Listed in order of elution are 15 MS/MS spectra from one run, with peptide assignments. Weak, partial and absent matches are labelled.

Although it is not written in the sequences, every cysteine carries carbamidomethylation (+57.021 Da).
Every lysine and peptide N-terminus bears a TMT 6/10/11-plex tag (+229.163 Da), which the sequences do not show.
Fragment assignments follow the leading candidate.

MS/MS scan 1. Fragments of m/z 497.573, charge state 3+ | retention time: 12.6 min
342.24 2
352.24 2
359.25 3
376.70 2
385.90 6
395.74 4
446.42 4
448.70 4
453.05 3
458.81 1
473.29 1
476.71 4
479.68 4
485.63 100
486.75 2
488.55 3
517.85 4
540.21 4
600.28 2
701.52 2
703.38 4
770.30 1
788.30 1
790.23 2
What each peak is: 359.25: y3, 540.21: y4, 703.38: y5, 352.24: y5 2+, 790.23: y6, 395.74: y6 2+, 446.42: y7 2+, 600.28: b4, 701.52: b5, 517.85: b8-H3PO4 2+, 485.63: a3
Shortlist:
1. VSPSTSYT[Phospho]PSR | 0.95
Matched intensity: 79%; Order taken from the database: V1-S4, P9-R11

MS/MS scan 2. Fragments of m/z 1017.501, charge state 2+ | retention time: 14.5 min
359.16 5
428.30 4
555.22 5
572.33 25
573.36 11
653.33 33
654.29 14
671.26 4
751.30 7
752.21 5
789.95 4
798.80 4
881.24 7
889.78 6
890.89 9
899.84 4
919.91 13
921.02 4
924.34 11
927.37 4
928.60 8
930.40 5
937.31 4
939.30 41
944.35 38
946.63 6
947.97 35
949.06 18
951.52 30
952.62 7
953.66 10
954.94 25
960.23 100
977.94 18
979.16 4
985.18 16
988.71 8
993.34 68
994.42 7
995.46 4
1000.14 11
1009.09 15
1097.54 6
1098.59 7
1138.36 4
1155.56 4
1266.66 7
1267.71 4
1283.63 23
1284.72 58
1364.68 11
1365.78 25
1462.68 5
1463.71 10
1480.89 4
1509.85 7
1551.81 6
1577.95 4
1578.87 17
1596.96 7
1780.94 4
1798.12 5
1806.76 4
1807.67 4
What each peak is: 359.16: y3, 751.30: y6, 937.31: y8, 1462.68: y13, 572.33: b3, 927.37: b6, 1097.54: b8, 1283.63: b10, 428.30: y4-H3PO4, 653.33: y6-H3PO4, 1364.68: y13-H3PO4, 555.22: b3-NH3, 1266.66: b10-NH3, 1577.95: b13-H3PO4, 1480.89: a12, 573.36: b3 13C, 752.21: y6 13C, 1267.71: b10-NH3 13C
Shortlist:
1. RADLNQGIGEPQS[Phospho]PSR | 0.65
2. RADLNQGIGEPQSPS[Phospho]R | 0.35
The site of the modification is ambiguous.

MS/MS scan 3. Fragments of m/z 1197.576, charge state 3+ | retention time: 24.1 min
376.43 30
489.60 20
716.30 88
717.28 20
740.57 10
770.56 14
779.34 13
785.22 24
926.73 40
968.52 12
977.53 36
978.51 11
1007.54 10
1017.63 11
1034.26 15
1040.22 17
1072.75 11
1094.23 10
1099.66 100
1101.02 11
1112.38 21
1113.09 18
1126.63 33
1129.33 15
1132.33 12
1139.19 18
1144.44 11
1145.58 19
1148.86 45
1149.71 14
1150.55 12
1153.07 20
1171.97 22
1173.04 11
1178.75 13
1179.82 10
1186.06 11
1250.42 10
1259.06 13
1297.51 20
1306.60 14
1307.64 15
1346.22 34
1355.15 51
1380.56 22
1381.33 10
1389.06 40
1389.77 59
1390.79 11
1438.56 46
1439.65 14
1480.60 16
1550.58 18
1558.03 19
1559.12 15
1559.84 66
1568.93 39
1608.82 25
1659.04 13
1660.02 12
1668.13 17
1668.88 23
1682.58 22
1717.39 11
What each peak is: 376.43: y1, 977.53: y4, 489.60: y4 2+, 740.57: y8 2+, 926.73: y11 2+, 1017.63: y12 2+, 1139.19: y14 2+, 1346.22: y16 2+, 1438.56: y18 2+, 716.30: b5, 779.34: b11 2+, 1250.42: b18 2+, 1307.64: b19 2+, 1550.58: b21 2+, 1034.26: b21 3+, 968.52: y12-H3PO4 2+, 1389.06: y18-H3PO4 2+, 770.56: b11-H2O 2+, 1007.54: b15-H3PO4 2+, 717.28: b5 13C, 978.51: y4 13C
Shortlist:
1. NGSLDSPGKQDT[Phospho]EEDEEEDEKDK | 0.80
2. NGSLDS[Phospho]PGKQDTEEDEEEDEKDK | 0.10
The site of the modification is ambiguous.

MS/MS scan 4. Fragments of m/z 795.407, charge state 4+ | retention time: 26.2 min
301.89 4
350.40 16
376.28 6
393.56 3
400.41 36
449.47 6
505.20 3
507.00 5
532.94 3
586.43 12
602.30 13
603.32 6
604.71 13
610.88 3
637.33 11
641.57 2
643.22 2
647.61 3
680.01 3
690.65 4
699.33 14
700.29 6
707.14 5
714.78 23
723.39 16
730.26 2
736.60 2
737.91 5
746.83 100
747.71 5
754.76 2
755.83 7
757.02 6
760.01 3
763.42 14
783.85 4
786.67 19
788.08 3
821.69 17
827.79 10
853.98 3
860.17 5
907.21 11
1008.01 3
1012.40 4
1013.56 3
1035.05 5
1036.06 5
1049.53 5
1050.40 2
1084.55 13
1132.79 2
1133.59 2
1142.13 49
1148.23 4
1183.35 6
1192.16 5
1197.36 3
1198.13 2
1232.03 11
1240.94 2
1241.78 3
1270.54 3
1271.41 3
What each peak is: 376.28: y1, 505.20: y2, 602.30: y3, 699.33: y4, 350.40: y4 2+, 786.67: y5, 1012.40: y7, 1270.54: y9, 1049.53: y14 2+, 637.33: b10 3+, 827.79: b15 3+, 400.41: b3-H3PO4 2+, 604.71: b10-H3PO4 3+, 1035.05: b12-H3PO4 2+, 1148.23: b14-H3PO4 2+, 603.32: y3 13C, 700.29: y4 13C, 1013.56: y7 13C, 1271.41: y9 13C
Shortlist:
1. EKT[Phospho]PSPKEEDEEPESPPEK | 0.50
2. EKTPS[Phospho]PKEEDEEPESPPEK | 0.45
The site of the modification is ambiguous.

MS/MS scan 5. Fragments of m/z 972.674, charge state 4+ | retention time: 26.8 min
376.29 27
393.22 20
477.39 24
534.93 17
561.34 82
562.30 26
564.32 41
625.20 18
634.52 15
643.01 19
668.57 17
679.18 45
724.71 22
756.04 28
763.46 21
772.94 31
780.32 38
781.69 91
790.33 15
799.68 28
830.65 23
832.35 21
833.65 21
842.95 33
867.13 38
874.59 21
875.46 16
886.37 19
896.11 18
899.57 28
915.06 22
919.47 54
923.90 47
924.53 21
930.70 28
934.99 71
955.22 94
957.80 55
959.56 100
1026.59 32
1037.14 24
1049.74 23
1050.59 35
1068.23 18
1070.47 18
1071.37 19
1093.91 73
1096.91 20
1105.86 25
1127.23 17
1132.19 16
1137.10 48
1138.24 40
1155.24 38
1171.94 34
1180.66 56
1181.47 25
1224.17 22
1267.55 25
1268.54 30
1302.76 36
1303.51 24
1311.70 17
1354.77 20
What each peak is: 376.29: y1, 477.39: y2, 564.32: y3, 679.18: y4, 780.32: y5, 534.93: y8 2+, 643.01: y10 2+, 874.59: y14 2+, 1096.91: y19 2+, 393.22: b1, 561.34: b3, 832.35: b6, 919.47: b7, 1180.66: b10, 1071.37: b20 2+, 1302.76: b24 2+, 763.46: y5-NH3, 886.37: b17-H3PO4 2+, 1155.24: b22-H2O 2+, 1171.94: b23-H3PO4 2+, 1267.55: b11 or y22 2+, 1354.77: y24 2+ or b12, 562.30: b3 13C, 1181.47: b10 13C
Shortlist:
1. YPAPSSSSSSSSS[Phospho]SSSSSPSSVNYSESNSTDSTK | 0.15
2. YPAPSSSSSSSSSS[Phospho]SSSSPSSVNYSESNSTDSTK | 0.10
3. YPAPSSSSSSSS[Phospho]SSSSSSPSSVNYSESNSTDSTK | 0.10
4. YPAPSSSSSSSSSSSSSS[Phospho]PSSVNYSESNSTDSTK | 0.10
The site of the modification is ambiguous.

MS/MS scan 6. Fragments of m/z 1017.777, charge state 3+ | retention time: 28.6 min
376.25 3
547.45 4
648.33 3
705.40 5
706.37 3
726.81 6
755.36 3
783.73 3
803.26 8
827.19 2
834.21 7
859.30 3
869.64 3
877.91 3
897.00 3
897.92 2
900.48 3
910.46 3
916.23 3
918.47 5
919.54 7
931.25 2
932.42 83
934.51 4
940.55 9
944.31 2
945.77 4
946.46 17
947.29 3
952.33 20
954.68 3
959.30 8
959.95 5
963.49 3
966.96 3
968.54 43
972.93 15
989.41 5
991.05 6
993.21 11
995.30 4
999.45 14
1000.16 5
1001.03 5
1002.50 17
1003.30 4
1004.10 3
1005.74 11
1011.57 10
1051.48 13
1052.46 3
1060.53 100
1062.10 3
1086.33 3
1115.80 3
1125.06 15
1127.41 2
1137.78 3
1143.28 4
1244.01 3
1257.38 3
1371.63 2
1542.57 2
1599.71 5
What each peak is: 376.25: y1, 547.45: y4, 648.33: y5, 726.81: y15 2+, 755.36: y16 2+, 869.64: y20 2+, 1060.53: y26 2+, 803.26: b5, 932.42: b6, 1086.33: b8, 1371.63: b13, 1542.57: b16, 1599.71: b17, 989.41: b21 2+, 934.51: y24-H3PO4 2+, 1051.48: y26-H2O 2+, 940.55: b21-H3PO4 2+, 1011.57: y26-H3PO4 2+ or b7-H2O, 1125.06: y27 2+ or b26-H3PO4 2+
Shortlist:
1. TS[Phospho]SFAEPGGGGGGGGGGPGGS[Phospho]ASGPGGTGGGK | 0.40
2. TSS[Phospho]FAEPGGGGGGGGGGPGGS[Phospho]ASGPGGTGGGK | 0.35
3. T[Phospho]SSFAEPGGGGGGGGGGPGGS[Phospho]ASGPGGTGGGK | 0.10
4. TS[Phospho]SFAEPGGGGGGGGGGPGGSAS[Phospho]GPGGTGGGK | 0.05
The site of the modification is ambiguous.

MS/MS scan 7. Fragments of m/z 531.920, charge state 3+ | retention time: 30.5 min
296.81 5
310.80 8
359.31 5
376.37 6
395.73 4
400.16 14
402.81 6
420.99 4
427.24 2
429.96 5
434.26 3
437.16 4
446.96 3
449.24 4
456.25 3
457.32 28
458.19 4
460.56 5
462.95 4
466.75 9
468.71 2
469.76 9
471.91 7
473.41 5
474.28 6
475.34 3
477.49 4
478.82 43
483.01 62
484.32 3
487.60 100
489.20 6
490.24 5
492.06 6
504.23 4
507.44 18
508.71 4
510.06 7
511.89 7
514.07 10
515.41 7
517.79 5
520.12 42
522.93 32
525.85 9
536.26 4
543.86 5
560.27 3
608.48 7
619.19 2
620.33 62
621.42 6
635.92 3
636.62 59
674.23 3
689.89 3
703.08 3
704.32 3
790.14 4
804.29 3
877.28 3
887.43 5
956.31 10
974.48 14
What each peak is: 536.26: y4, 395.73: y6 2+, 877.28: y7, 974.48: y8, 487.60: y8 2+, 457.32: b2, 620.33: b3, 310.80: b3 2+, 956.31: y8-H2O, 478.82: y8-H2O 2+, 525.85: precursor-H2O 3+, 458.19: b2 13C, 621.42: b3 13C
Shortlist:
1. NLYPSSS[Phospho]PYTR | 0.75
2. NLYPSS[Phospho]SPYTR | 0.15
The site of the modification is ambiguous.

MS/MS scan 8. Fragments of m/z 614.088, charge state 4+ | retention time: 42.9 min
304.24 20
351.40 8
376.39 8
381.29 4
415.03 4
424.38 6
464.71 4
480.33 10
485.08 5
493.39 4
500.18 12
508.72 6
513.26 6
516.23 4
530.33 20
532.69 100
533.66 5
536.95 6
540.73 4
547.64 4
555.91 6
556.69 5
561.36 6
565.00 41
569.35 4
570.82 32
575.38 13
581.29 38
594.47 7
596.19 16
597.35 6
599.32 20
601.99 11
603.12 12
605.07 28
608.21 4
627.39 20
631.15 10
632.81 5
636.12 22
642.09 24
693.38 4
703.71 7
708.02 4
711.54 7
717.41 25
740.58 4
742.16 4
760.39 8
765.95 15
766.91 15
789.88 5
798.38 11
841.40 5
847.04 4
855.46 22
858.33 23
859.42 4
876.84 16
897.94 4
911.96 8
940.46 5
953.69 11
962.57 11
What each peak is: 304.24: y2, 530.33: y4, 631.15: y5, 858.33: y7, 876.84: y15 2+, 636.12: b7 2+, 798.38: b10 2+, 532.69: b10 3+, 855.46: b11 2+, 570.82: b11 3+, 962.57: b13 2+, 953.69: b13-H2O 2+, 859.42: y7 13C
Shortlist:
1. DKSPVREPIDNLTPEER | 0.98
Matched intensity: 38%; Order taken from the database: D1-K2, S3-E7, P8-D10, P14-E15, E16-R17

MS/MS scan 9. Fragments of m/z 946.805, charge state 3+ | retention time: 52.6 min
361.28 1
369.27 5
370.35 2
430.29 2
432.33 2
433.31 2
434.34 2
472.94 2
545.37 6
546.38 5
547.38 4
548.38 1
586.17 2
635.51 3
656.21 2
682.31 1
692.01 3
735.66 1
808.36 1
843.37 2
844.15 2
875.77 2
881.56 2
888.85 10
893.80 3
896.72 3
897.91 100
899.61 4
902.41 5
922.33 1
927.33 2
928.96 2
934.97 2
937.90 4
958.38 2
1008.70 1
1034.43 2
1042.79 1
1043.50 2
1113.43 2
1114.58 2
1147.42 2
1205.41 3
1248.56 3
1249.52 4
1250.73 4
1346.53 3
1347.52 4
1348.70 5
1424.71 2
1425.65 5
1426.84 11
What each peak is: 430.29: y4, 656.21: y6, 692.01: b8 2+, 888.85: b20 3+, 1034.43: y9-H2O
Shortlist:
1. EKVEPEVLSTDTQTS[Phospho]PEPGTR | 0.80

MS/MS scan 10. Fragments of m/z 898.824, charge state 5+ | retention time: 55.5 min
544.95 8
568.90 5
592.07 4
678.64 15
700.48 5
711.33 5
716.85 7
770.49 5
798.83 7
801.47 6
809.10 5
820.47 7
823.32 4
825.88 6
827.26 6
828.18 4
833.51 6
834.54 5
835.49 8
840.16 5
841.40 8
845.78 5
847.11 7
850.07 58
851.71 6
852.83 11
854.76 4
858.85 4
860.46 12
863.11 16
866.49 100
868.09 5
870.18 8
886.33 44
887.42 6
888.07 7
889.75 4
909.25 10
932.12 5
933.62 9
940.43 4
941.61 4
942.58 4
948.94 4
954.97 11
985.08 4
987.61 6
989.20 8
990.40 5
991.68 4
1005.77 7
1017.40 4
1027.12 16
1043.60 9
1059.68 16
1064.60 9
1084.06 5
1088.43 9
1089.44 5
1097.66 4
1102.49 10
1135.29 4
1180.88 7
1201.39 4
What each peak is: 852.83: y8 2+, 1059.68: y20 3+, 932.12: b6, 989.20: b7, 1201.39: b9, 863.11: b14 2+, 1064.60: y21-H3PO4 3+, 544.95: y5 2+ or b8 2+, 1088.43: y5 or b8, 990.40: b7 13C
Shortlist:
1. DTNQEDGVIISEHGEDEM[Oxidation]DMES[Phospho]EKEEEKPK | 0.50
2. DTNQEDGVIISEHGEDEMDM[Oxidation]ES[Phospho]EKEEEKPK | 0.35
3. DTNQEDGVIIS[Phospho]EHGEDEM[Oxidation]DMESEKEEEKPK | 0.05
The site of the modification is ambiguous.

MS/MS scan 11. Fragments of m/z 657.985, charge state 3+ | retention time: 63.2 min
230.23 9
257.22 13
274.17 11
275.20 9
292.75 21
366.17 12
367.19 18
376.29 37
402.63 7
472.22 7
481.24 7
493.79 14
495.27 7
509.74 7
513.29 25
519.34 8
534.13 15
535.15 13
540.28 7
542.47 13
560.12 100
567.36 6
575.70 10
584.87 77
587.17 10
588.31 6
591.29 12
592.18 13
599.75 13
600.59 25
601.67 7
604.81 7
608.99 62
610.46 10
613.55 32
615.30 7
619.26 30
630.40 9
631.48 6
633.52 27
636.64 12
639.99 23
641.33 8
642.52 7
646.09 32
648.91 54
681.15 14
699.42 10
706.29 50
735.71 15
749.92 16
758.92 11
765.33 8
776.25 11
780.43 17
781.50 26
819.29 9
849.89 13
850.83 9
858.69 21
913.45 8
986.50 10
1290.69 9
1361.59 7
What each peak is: 376.29: y1, 513.29: y2, 257.22: y2 2+, 292.75: y3 2+, 699.42: y4, 591.29: b3, 706.29: b4, 819.29: b5, 567.36: y3-NH3, 584.87: y9-H3PO4 2+, 765.33: y12-H3PO4 2+, 1290.69: b10-H3PO4, 646.09: b10-H3PO4 2+, 1361.59: b11-H3PO4, 749.92: b12-H3PO4 2+, 493.79: y7 2+ or b6 2+, 986.50: y7 or b6
Shortlist:
1. DFVDLS[Phospho]TGEDAHK | 0.95
Matched intensity: 31%; Order taken from the database: D1-V3, S6-E9

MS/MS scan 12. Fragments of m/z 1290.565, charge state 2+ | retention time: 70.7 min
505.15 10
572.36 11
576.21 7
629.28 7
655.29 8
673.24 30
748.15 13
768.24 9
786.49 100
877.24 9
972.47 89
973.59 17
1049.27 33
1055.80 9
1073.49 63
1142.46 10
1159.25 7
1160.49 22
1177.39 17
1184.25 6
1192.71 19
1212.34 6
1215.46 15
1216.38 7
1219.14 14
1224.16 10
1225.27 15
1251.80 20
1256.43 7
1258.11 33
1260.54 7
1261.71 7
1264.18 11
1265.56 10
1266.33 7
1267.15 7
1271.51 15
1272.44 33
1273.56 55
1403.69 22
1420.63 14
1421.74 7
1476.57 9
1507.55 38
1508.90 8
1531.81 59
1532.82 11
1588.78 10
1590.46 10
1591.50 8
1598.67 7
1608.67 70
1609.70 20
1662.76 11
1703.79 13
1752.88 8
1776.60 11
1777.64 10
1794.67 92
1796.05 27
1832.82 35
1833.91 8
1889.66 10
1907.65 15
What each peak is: 505.15: y5, 576.21: y6, 748.15: y8, 877.24: y9, 1049.27: y11, 1177.39: y12, 1420.63: y14, 1507.55: y15, 1608.67: y16, 1794.67: y17, 1907.65: y18, 572.36: b3, 673.24: b4, 786.49: b5, 972.47: b6, 1073.49: b7, 1160.49: b8, 1403.69: b10, 1531.81: b11, 1588.78: b12, 1703.79: b13, 1832.82: b14, 1159.25: y12-H2O, 1590.46: y16-H2O, 1776.60: y17-H2O, 655.29: b4-H2O, 768.24: b5-H2O, 1142.46: b8-H2O, 1271.51: b9-H2O, 1889.66: b15 or y18-H2O, 973.59: b6 13C, 1421.74: y14 13C, 1532.82: b11 13C, 1591.50: y16-H2O 13C, 1609.70: y16 13C, 1777.64: y17-H2O 13C, 1833.91: b14 13C
Shortlist:
1. DNLTLWTSENQGDEGDAGEGEN | 0.90
Matched intensity: 71%; Order taken from the database: D1-L3, E9-N10, G15-D16, G18-N22

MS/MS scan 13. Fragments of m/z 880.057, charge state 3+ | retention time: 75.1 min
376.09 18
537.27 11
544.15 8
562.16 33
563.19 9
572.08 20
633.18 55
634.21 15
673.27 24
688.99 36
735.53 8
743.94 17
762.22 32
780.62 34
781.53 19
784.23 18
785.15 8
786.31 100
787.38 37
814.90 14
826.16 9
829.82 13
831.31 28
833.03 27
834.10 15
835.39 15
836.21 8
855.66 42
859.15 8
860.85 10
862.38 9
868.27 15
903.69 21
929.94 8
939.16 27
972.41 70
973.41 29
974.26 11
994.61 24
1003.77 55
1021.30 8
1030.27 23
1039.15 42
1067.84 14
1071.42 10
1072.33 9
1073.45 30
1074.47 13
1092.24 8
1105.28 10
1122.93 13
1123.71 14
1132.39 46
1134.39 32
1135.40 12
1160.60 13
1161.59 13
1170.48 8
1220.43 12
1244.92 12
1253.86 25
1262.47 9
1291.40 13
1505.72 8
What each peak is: 376.09: y4, 562.16: y6, 633.18: y7, 762.22: y8, 1134.39: y12, 1262.47: y13, 572.08: b3, 673.27: b4, 786.31: b5, 972.41: b6, 1073.45: b7, 688.99: b10 2+, 939.16: b15 2+, 1003.77: b16 2+, 1039.15: b17 2+, 1067.84: b18 2+, 1132.39: b19 2+, 743.94: b11-H2O 2+, 829.82: b13-H2O 2+, 929.94: b15-H2O 2+, 1122.93: b19-H2O 2+, 1160.60: b8 or b20 2+, 563.19: y6 13C, 634.21: y7 13C, 787.38: b5 13C, 973.41: b6 13C, 1074.47: b7 13C, 1135.40: y12 13C
Shortlist:
1. DNLTLWTSDTQGDEAEAGEGGEN | 0.99
Matched intensity: 61%; Order taken from the database: D1-L3, S8-T10, G12-A15, G20-N23

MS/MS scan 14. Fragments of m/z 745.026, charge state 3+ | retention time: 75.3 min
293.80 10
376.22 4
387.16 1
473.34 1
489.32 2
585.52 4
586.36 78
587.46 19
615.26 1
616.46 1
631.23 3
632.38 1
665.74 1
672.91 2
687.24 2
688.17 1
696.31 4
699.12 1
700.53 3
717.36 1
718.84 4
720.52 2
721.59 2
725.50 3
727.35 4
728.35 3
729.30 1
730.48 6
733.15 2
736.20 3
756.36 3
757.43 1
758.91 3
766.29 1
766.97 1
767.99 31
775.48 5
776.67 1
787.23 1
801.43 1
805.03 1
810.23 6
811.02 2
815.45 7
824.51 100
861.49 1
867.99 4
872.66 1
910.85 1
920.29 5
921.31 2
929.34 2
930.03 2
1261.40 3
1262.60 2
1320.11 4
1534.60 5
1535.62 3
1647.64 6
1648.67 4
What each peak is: 376.22: y1, 489.32: y2, 586.36: y3, 293.80: y3 2+, 756.36: y5, 631.23: b3, 920.29: b6, 1261.40: b9, 1534.60: b12, 767.99: b12 2+, 1647.64: b13, 824.51: b13 2+, 718.84: b12-H3PO4 2+, 775.48: b13-H3PO4 2+, 815.45: b13-H2O 2+, 587.46: y3 13C, 632.38: b3 13C, 757.43: y5 13C, 921.31: b6 13C, 1262.60: b9 13C, 1535.62: b12 13C, 1648.67: b13 13C
Shortlist:
1. SS[Phospho]FSSDPDESEGIPLK | 0.30
2. SSFS[Phospho]SDPDESEGIPLK | 0.30
3. SSFSS[Phospho]DPDESEGIPLK | 0.25
4. S[Phospho]SFSSDPDESEGIPLK | 0.10
The site of the modification is ambiguous.

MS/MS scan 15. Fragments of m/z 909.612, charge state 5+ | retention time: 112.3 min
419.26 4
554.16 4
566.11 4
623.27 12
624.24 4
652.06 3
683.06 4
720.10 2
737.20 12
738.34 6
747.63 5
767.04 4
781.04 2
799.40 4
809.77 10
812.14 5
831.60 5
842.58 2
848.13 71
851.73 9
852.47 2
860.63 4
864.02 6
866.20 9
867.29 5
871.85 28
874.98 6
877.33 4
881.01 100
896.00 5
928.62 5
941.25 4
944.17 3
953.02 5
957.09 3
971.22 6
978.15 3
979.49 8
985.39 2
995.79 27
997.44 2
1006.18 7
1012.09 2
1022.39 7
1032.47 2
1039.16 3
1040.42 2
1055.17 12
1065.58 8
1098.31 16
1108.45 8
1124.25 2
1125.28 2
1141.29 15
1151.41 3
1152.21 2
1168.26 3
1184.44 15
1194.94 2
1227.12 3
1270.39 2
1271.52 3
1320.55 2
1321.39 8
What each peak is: 419.26: y3, 566.11: y4, 623.27: y5, 737.20: y6, 866.20: y7, 554.16: b3, 871.85: b13 2+, 809.77: b19 3+, 848.13: b20 3+, 881.01: b21 3+, 1055.17: b25 3+, 979.49: b24-H3PO4 3+, 624.24: y5 13C, 738.34: y6 13C, 867.29: y7 13C
Shortlist:
1. NPLPNIDHELQELLIDRGEDVPS[Phospho]EEEEEEENGFEDR | 0.99
Matched intensity: 54%; Order taken from the database: N1-L3, P4-L13, L14-E19, P22-E25, E34-R36

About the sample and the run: Sample species: Homo sapiens. Experimental condition: strain: HEK293T; material: cells; extract: phosphopeptide enrichment (Fe-NTA); fraction: 4. enzyme=trypsin. Instrument: Orbitrap Fusion Lumos (fragmentation by CID). The fragment scans are low resolution (about ±0.5 m/z).